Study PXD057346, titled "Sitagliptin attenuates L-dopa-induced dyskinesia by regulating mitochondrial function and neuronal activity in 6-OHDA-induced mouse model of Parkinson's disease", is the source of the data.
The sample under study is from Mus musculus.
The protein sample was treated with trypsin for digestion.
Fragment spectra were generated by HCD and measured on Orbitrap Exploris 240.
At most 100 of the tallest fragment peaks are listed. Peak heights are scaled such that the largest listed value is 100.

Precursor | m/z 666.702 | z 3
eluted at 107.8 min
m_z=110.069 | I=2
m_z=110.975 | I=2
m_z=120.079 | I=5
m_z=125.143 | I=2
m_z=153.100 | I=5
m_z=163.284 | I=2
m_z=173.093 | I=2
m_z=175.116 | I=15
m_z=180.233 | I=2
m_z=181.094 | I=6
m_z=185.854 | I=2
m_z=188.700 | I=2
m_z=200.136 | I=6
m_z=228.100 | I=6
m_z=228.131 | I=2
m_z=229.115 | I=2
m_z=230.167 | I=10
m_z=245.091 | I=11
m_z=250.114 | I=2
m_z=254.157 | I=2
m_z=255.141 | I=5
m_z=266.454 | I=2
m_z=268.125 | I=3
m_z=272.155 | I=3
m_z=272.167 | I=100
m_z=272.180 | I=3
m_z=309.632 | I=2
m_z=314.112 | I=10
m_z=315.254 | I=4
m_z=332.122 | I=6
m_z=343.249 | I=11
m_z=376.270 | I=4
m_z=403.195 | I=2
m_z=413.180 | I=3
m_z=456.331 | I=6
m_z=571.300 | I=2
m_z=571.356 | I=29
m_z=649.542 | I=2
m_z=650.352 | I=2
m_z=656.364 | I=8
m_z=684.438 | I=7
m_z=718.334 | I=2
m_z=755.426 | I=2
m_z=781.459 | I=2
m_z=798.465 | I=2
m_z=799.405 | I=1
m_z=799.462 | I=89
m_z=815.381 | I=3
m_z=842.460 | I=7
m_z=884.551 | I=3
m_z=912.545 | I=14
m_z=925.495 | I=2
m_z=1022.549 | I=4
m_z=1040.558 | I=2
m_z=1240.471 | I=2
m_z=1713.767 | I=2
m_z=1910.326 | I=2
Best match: [TMT6plex]-ILDIDIPM[Oxidation]SVGVIDPR
Confidence: near certain, 99%
Modified residues: a TMT 6/10/11-plex tag on the N-terminus and oxidation on M8 | Bonds covered: 11 of 15 | Species: Mus musculus | Precursor neutral mass: 1997.084 Da | Order not shown by the fragments: P7-M8, G11-D14
Fragment annotation: 175.116 y(1), 229.115 int. LD, 230.167 cleaved tag, 245.091 int. PM[Oxidation], 254.157 y(2)-H2O, 255.141 y(2)-NH3, 272.167 y(2), 314.112 int. PM[Oxidation]S-H2O, 315.254 a(1), 332.122 int. PM[Oxidation]S, 343.249 b(1), 456.331 b(2), 571.356 b(3), 656.364 y(6), 684.438 b(4), 755.426 y(7), 781.459 b(5)-H2O, 799.462 b(5), 842.460 y(8), 884.551 a(6), 912.545 b(6), 925.495 y(9)-CH4SO, 1022.549 y(10)-CH4SO